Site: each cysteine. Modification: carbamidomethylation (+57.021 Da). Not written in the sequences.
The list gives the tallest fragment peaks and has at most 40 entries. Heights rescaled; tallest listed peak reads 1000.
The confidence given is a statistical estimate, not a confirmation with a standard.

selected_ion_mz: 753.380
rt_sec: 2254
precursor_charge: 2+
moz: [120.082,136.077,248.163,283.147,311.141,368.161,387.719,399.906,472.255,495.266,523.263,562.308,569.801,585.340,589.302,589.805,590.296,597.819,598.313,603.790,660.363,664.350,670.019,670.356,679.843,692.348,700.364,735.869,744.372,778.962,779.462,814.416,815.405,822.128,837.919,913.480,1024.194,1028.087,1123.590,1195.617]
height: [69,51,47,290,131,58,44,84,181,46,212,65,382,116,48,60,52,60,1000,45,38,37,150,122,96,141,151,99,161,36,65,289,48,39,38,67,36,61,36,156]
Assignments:
- 120.08: imm F
- 136.08: imm Y
- 248.16: y2
- 283.15: a2
- 311.14: b2
- 368.16: b3
- 472.26: y4
- 569.80: y10 2+
- 585.34: y5
- 589.30: y11-H2O 2+
- 589.81: y11-H2O 2+ M+1
- 598.31: y11 2+
- 664.35: a6
- 679.84: y12 2+
- 692.35: b6
- 700.36: y6
- 744.37: p-H2O 2+
- 814.42: y7
- 913.48: y8
- 1195.62: y11
Peptide: FYGPQVNN[Deamidated]ISHTK
Confidence: very likely
Other candidates: none found
Bonds covered: 9 of 12
Neutral mass: 1504.745 Da

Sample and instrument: Sample organism: Homo sapiens. The proteins were cleaved with trypsin. Peptide fragmentation: HCD.